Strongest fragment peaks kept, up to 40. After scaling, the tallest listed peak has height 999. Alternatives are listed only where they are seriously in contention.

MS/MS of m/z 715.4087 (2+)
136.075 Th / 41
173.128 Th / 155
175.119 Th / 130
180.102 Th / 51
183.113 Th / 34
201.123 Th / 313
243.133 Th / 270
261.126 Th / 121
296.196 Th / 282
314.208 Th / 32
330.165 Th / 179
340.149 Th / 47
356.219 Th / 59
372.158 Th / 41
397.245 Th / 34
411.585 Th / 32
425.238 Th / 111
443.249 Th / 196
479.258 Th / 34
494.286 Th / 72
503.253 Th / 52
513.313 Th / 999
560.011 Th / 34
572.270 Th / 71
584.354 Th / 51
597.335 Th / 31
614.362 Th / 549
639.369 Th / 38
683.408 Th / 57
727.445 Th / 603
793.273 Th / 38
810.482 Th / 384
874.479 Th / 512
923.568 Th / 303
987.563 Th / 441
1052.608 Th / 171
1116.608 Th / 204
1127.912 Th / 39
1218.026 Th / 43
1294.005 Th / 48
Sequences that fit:
* LSLELM[Oxidation]LTPQLR [very strong, 99%]
Monoisotopic mass: 1428.8010 Da
Share of listed intensity explained: 91%
Bond coverage: 8 of 11
Precursor neutral mass: 1428.803 Da
Peaks accounted for:
y4 513.313
y6 727.445
y5 614.362
y7 874.479
y8 987.563
y7-CH4SO 810.482
b2 201.123
y8-CH4SO 923.568
b3-H2O 296.196
int LE 243.133
y9 1116.608
b4 443.249
int SLE 330.165
y9-CH4SO 1052.608
a2 173.128
y1 175.119
int LM[Oxidation] 261.126
b4-H2O 425.238
y8++ 494.286
int LEL 356.219
prec-CH4SO++ 683.408
int LELM[Oxidation] 503.253
b6-CH4SO 639.369
b2-H2O 183.113
b3 314.208
y5-NH3 597.335

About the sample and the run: Sample from Candidatus Thiodictyon syntrophicum str. Cad16. Sample details: strain: Cad16T; genome: GCA_002813775.1; material: cells from in situ dialysis bag culture; medium: autotrophic Pfennig's medium II; setting: Lake Cadagno chemocline, in situ. Digested with trypsin. The instrument in this experiment was Q Exactive; ions were fragmented by HCD.